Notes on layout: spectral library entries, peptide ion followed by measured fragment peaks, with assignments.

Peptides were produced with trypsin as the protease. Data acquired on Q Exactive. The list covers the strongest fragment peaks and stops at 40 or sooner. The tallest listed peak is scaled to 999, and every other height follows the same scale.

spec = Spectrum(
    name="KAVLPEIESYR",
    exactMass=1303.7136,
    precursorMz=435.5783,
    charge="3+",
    peaks=[(92.0172, 175), (98.9850, 999), (102.0557, 272, "immonium E"), (105.0345, 116), (120.0818, 120), (129.1030, 339), (134.9941, 113), (136.0765, 149, "immonium Y"), (157.0844, 148), (160.0436, 129), (175.1201, 404, "y1"), (178.0541, 259), (199.1088, 116), (210.0263, 916), (210.9513, 403), (212.0224, 116), (228.9912, 264), (249.9893, 222), (250.9859, 458), (251.9836, 597), (253.9782, 193), (268.0013, 195), (281.9608, 109), (282.1472, 169), (301.9295, 185), (308.9667, 121), (389.2510, 137), (403.9115, 150), (405.9100, 205), (407.9046, 112), (412.2932, 481, "b4"), (425.2177, 293, "y3"), (472.2891, 345), (487.3001, 116), (518.2975, 207), (554.2596, 544, "y4"), (571.3536, 159), (638.3869, 372, "b6"), (667.3448, 261, "y5"), (778.3702, 122, "y6-H2O")]
)
P(correct): 0.99

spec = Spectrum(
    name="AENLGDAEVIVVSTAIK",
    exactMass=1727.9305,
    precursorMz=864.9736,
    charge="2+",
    peaks=[(129.1024, 135, "y1-H2O"), (136.0757, 102), (175.1195, 129), (178.0532, 188), (200.1401, 360, "int(NL-CO)"), (201.0878, 508, "b2"), (210.0261, 512), (228.1366, 121, "int(NL)"), (315.1310, 977, "b3"), (519.3187, 186, "y5"), (618.3896, 370, "y6"), (717.4603, 170, "y7"), (830.5399, 424, "y8"), (929.6210, 192, "y9"), (1058.6520, 499, "y10"), (1129.6895, 384, "y11"), (1244.7089, 132, "y12"), (1301.7374, 999, "y13")]
)
P(correct): 0.99

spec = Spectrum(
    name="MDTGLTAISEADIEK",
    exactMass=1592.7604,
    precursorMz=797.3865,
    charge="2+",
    peaks=[(120.0806, 67), (129.1026, 297, "y1-H2O"), (140.1978, 65), (147.1132, 94, "y1"), (175.1183, 87), (178.0536, 101), (197.1640, 67), (210.0267, 973), (212.0218, 94), (217.0825, 76, "int(DT)"), (247.0759, 346, "b2"), (272.1622, 103, "int(TGL)"), (274.1061, 90, "int(DTG)"), (276.1577, 140, "y2"), (387.1383, 89, "b4-H2O"), (389.2441, 111, "y3"), (405.1453, 117, "b4"), (490.2362, 92), (504.2731, 86, "y4"), (575.3089, 267, "y5"), (587.2605, 80), (742.4592, 99), (791.3839, 619, "y7"), (904.4651, 551, "y8"), (975.5080, 599, "y9"), (1076.5511, 999, "y10"), (1189.6456, 106, "y11"), (1246.6552, 272, "y12")]
)
P(correct): 0.99

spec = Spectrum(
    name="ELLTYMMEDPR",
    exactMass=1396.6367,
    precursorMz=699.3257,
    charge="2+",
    peaks=[(102.0559, 10, "a1"), (120.0818, 36), (129.1032, 33), (134.9943, 27), (136.0763, 68, "immonium Y"), (167.0567, 15), (175.1197, 87, "y1"), (178.0547, 32), (187.1455, 36), (197.1299, 63), (210.0264, 118), (215.1400, 342, "a2"), (225.0446, 31), (225.1248, 37, "b2-H2O"), (237.1245, 29, "int(TY-CO)"), (239.0968, 49), (243.1351, 258, "b2"), (255.1467, 28, "y2-NH3"), (265.1199, 15, "int(TY)"), (272.1729, 999, "y2"), (295.1098, 12, "int(YM)"), (299.0642, 11), (310.2143, 10), (338.2103, 27, "b3-H2O"), (356.2193, 29, "b3"), (421.2465, 79), (439.2553, 67, "b4-H2O"), (489.2362, 12), (516.2448, 11, "y4"), (584.3058, 31), (647.2870, 75, "y5"), (778.3281, 131, "y6"), (814.4050, 25), (941.3910, 115, "y7"), (943.3768, 25), (1042.4337, 167, "y8"), (1044.4259, 11), (1155.5226, 85, "y9")]
)
P(correct): 0.99

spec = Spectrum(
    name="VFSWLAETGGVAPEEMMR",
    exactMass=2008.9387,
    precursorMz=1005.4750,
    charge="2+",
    peaks=[(159.0918, 196, "immonium W"), (175.1197, 231, "y1"), (197.1281, 82), (210.0256, 200), (219.1496, 106, "a2"), (274.1193, 129, "int(SW)"), (289.1625, 345), (310.2128, 89), (334.1404, 99), (334.1782, 160, "b3"), (387.2043, 125, "int(SWL)"), (421.1892, 101, "int(FSW)"), (502.2493, 134, "b4-H2O"), (534.2742, 111, "int(FSWL)"), (566.2504, 121, "y4"), (596.8654, 521), (751.4306, 132), (792.3430, 622, "y6"), (863.3766, 689, "y7"), (884.4827, 94), (884.9926, 131), (906.0325, 204), (911.9707, 106), (933.9874, 209), (962.4489, 110, "y8"), (991.0312, 114), (1019.4656, 281, "y9"), (1020.4887, 103), (1076.4934, 825, "y10"), (1090.5850, 122), (1148.0863, 95), (1177.5422, 742, "y11"), (1212.6088, 142), (1248.1334, 155), (1288.5887, 129), (1306.5837, 646, "y12"), (1377.6190, 999, "y13"), (1490.7037, 363, "y14"), (1721.0354, 175), (1722.0616, 135)]
)
P(correct): 0.99

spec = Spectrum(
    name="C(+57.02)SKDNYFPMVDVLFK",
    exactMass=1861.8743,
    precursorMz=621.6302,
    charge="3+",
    peaks=[(129.1028, 537, "y1-H2O"), (130.0654, 369), (133.0858, 339), (136.0763, 962, "immonium Y"), (143.1176, 122), (147.1128, 213, "y1"), (159.0916, 205), (160.0423, 221), (175.1197, 416), (176.0203, 443), (177.1128, 210), (185.1292, 228), (185.1651, 334), (201.1058, 211), (210.0255, 561), (213.1606, 212), (225.0077, 268), (229.1009, 186), (243.0183, 265), (294.1821, 242, "y2"), (333.1394, 206), (351.1490, 363), (370.6562, 373), (421.6801, 211), (443.1993, 319, "int(PMVD)"), (444.1949, 223), (473.2753, 124), (474.7660, 372, "y8++"), (528.2932, 313), (542.2713, 285), (605.2397, 224, "b5"), (644.9976, 117), (655.3513, 120, "int(PMVDVL)"), (720.4313, 394, "y6"), (768.2884, 453), (769.3131, 216), (775.4110, 110), (825.4454, 324), (851.4704, 114, "y7"), (948.5269, 999, "y8")]
)
P(correct): 0.99